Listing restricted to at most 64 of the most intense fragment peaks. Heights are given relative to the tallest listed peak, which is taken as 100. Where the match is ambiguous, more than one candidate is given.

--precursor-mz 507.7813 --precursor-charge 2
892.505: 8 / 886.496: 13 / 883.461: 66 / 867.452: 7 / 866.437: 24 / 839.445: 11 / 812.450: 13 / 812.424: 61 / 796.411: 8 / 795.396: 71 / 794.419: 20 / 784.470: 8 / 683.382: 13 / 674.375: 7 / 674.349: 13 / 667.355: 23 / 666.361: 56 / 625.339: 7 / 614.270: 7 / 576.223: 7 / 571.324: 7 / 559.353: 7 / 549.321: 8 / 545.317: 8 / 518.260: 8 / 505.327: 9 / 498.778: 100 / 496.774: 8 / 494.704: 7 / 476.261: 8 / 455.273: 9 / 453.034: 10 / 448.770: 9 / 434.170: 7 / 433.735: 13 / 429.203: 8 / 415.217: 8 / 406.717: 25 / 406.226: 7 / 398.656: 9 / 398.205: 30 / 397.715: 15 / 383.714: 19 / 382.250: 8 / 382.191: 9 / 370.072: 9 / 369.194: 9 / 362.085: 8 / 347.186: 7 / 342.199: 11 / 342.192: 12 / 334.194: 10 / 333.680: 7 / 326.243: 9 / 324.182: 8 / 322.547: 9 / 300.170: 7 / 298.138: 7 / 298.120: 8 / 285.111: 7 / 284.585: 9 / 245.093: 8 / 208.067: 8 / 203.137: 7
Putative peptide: QGLRLDEAL, probability 0.95
PTMs: none; Precursor mass error: -2.5 ppm; Bond coverage: 5 of 8; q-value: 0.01; Protein: Golgi-specific brefeldin A-resistance guanine nucleotide exchange factor 1 (Gbf1, Q6DFZ1); Position in protein: 774-782; Protein's organism: Mus musculus; Order not shown by the fragments: G2-R4, L5-D6
Assigned peaks:
y2	203.14
b6-NH3++	333.68
b6++	342.19
b7-H2O++	397.72
b7-NH3++	398.21
b7++	406.72
y4-H2O	429.20
b4	455.27
precursor-H2O++	498.78
b6-NH3	666.36
b6	683.38
b7-H2O	794.42
b7-NH3	795.40
b7	812.42
y7-NH3	812.45
b8-NH3	866.44
b8	883.46
y8	886.50

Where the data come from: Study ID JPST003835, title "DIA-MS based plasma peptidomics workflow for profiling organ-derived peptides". Material from Mus musculus was analysed. Experimental condition: material: plasma; extract: endogenous peptide extract. Peptides analyzed as is, no protease digest. Instrument | timsTOF HT.